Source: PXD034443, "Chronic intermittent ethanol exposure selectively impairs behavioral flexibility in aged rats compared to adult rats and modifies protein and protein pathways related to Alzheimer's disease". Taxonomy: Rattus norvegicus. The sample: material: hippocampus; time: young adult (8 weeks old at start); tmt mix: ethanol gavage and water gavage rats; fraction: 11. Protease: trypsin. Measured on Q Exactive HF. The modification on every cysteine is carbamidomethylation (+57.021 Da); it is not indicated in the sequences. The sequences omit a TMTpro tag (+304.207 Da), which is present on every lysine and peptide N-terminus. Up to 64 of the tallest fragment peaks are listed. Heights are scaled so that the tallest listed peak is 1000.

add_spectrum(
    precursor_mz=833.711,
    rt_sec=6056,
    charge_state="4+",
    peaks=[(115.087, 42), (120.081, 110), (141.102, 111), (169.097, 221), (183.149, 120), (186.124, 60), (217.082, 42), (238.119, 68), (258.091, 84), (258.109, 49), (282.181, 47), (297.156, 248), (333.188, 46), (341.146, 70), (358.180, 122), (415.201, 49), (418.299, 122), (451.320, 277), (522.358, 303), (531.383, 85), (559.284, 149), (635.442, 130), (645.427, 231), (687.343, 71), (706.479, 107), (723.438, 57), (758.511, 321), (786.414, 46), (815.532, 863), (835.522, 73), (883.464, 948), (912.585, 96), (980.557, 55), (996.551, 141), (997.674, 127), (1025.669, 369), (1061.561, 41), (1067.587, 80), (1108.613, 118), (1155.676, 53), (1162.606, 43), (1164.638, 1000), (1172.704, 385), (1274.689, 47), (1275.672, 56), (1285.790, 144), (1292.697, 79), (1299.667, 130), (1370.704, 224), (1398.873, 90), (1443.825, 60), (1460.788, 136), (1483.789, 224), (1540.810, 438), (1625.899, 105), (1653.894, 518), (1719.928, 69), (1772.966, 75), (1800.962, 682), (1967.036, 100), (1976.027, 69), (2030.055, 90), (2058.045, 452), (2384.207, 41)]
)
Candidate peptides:
1) IINLGPIM(+15.99)LISEEQPAQPALPVQPEGTR 99%
Modified residues: oxidation on M8
Calculated mass: 3330.8182 Da
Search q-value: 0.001
Measured neutral mass: 3330.815 Da
Marked peaks:
1164.64	y11
883.46	y8
815.53	b5
1172.70	b8
1025.67	b7
758.51	b4
297.16	QPA internal
645.43	b3
169.10	PA internal
559.28	y5
1285.79	b9
996.55	y9
1460.79	y14
997.67	a7
418.30	b1
358.18	PIM(+15.99) internal
141.10	PA-CO internal
912.59	b6
1398.87	b10
531.38	b2
1067.59	y10
1292.70	y12
687.34	y6
1275.67	y12-NH3
1155.68	b8-NH3
258.11	EQ internal
415.20	GPIM(+15.99) internal
1274.69	y12-H2O
282.18	PAL internal
333.19	y3
786.41	y7
217.08	SE internal